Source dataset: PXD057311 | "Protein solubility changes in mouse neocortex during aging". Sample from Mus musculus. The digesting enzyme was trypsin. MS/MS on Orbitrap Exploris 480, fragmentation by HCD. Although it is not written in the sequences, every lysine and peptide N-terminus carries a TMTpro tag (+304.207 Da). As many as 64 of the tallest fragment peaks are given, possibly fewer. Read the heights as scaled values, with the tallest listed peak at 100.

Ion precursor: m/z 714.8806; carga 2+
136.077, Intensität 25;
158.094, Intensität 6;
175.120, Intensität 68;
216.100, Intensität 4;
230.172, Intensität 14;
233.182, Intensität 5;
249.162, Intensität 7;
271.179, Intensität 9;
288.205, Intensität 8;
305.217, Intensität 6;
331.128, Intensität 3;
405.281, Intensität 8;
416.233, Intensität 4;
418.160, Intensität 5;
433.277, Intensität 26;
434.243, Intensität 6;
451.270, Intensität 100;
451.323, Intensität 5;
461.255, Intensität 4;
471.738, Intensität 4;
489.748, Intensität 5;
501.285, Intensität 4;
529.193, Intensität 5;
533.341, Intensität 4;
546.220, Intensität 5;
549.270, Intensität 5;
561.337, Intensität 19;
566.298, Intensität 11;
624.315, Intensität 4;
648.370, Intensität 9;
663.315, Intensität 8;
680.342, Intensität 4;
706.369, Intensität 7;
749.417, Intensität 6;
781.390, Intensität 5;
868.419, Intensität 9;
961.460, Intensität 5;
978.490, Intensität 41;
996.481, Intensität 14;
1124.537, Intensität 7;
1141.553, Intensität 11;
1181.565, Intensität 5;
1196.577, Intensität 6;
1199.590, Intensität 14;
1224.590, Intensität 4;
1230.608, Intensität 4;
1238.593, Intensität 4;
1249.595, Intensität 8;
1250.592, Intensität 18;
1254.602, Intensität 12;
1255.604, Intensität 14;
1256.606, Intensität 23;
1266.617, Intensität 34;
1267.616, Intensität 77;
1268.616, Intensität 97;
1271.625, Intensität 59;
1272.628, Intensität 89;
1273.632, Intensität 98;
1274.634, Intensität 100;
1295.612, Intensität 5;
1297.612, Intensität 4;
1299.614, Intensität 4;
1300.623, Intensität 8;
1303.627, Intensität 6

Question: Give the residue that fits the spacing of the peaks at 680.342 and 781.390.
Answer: A gap of 101.048 fits threonine (T), residue mass 101.048.

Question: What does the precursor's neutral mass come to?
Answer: First m/z − 1.00728, then × 2: 1427.747 Da.

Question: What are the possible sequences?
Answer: QQSTNDYIR - 99%

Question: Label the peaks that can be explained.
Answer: 136.08 = imm(Y); 158.09 = y1-NH3; 175.12 = y1; 271.18 = y2-NH3; 288.21 = y2; 305.22 = cleaved tag; 331.13 = internal TND; 405.28 = a1; 418.16 = internal STND; 433.28 = b1; 434.24 = y3-NH3; 451.27 = y3; 533.34 = a2; 549.27 = y4-NH3; 561.34 = b2; 566.30 = y4; 648.37 = b3; 663.32 = y5-NH3; 680.34 = y5; 706.37 = precursor-NH3(2+); 749.42 = b4; 781.39 = y6; 868.42 = y7; 961.46 = b6-NH3; 978.49 = b6; 996.48 = y8; 1124.54 = b7-NH3; 1141.55 = b7

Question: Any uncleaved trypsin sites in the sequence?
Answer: No site was missed.

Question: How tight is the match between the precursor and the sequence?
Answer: Expected m/z 714.8737; deviation +9.6 ppm.

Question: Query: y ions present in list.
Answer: y1, y2, y3, y4, y5, y6, y7 and y8.

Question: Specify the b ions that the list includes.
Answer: b1, b2, b3, b4, b6 and b7.